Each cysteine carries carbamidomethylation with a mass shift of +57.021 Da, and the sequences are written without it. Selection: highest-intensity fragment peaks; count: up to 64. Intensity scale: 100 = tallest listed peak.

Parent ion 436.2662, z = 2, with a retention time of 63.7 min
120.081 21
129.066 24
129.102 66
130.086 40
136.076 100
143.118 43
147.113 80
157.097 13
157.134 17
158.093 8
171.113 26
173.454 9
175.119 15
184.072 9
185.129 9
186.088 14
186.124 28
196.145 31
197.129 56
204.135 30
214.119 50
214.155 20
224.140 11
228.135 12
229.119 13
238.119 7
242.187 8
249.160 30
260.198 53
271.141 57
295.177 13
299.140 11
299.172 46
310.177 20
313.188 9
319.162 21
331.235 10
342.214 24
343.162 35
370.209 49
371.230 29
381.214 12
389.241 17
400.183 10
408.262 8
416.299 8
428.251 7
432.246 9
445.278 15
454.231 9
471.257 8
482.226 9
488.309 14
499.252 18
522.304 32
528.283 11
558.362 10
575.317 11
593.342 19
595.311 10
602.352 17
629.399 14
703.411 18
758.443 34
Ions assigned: 147.113 y1, 260.198 y2, 389.241 y3, 488.309 y4, 602.352 y5, 758.443 y7, 171.113 b2, 129.102 y1-H2O, 130.086 y1-NH3, 371.230 y3-H2O, 595.311 b6-NH3, 143.118 a2, 242.187 a3, 271.141 GVN internal, 343.162 NVE internal, 370.209 GVNV internal
Best hit: IGVNVEIK
Assignment confidence: 99%
Alternative assignments: none
PTMs: none; Theoretical neutral mass: 870.5175 Da; Precursor error: +0.4 ppm; Intensity explained: 39%; Cleavages seen: 7 of 7; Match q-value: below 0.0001; Source protein: Nickel ABC transporter, periplasmic nickel-binding protein (nikA, D5RAX1); Position in protein: 398-405; Neutral mass: 870.518 Da
Probable co-eluting peptide: QIALNAIK (2+), giving 313.188 b3, 331.235 y3, 445.278 y4, 558.362 y5, 629.399 y6

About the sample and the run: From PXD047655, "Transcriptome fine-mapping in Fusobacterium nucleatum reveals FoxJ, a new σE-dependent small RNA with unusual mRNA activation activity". The sample derives from Fusobacterium nucleatum subsp. nucleatum ATCC 23726. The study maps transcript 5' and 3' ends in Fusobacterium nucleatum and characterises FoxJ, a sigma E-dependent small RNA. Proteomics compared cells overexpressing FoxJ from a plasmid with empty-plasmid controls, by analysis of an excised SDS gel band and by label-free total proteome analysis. The sample: strain: ATCC 23726; material: cells; genome: NZ_CP028109.1. Peptides were generated by digestion with trypsin. Note that the data were acquired on Orbitrap Fusion with HCD fragmentation.